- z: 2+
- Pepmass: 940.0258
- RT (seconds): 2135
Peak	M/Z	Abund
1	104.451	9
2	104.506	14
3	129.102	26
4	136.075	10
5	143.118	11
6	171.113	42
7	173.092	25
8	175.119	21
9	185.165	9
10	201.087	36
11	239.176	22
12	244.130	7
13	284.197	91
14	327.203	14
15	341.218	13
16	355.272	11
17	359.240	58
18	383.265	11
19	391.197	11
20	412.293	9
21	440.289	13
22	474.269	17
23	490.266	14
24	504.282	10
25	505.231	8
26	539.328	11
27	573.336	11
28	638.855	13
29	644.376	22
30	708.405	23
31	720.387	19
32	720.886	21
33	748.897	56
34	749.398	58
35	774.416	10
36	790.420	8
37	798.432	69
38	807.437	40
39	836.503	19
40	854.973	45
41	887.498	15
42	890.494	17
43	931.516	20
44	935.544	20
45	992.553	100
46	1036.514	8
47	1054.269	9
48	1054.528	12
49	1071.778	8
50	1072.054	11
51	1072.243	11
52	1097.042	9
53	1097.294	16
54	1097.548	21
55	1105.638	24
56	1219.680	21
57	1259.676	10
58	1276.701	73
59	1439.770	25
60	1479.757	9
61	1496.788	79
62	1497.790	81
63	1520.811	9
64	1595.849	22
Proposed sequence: VAIVGYGNIGKYAVDALR
How sure: 0.99
Molecular formula: C86H139N23O24; Intensity explained: 75%; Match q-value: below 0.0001; Protein match: Meso-diaminopimelate D-dehydrogenase (Amuc_0581, B2UPE1); Position in protein: 4-21; Precursor neutral mass: 1878.037 Da; Order not shown by the fragments: G10-K11, A16-L17
Peak identities:
immonium Y 136.075
a2 143.118
b2 171.113
y1 175.119
b3 284.197
AIVG internal 341.218
a4 355.272
y3 359.240
b4 383.265
a5 412.293
b5 440.289
y4 474.269
y5 573.336
y12++ 638.855
y6 644.376
y13++ 720.387
y13++ iso1 720.886
y14++ 748.897
y14++ iso1 749.398
b8 774.416
y15++ 798.432
y7 807.437
y16++ 854.973
b9 887.498
y17++ 890.494
precursor-NH3++ 931.516
y9 992.553
y10 1105.638
y11 1219.680
y12-NH3 1259.676
y12 1276.701
y13 1439.770
y14-NH3 1479.757
y14 1496.788
y14 iso1 1497.790
b15 1520.811
y15 1595.849

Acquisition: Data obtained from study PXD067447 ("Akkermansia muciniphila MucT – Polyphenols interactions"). Source species: Akkermansia muciniphila ATCC BAA-835. Experimental condition: strain: MucT (ATCC BAA-835); material: cells; medium: basal medium; treatment: vehicle control; time: 21 h. Digestion of the proteins employed trypsin. Spectra from Orbitrap Exploris 480, fragmentation method HCD.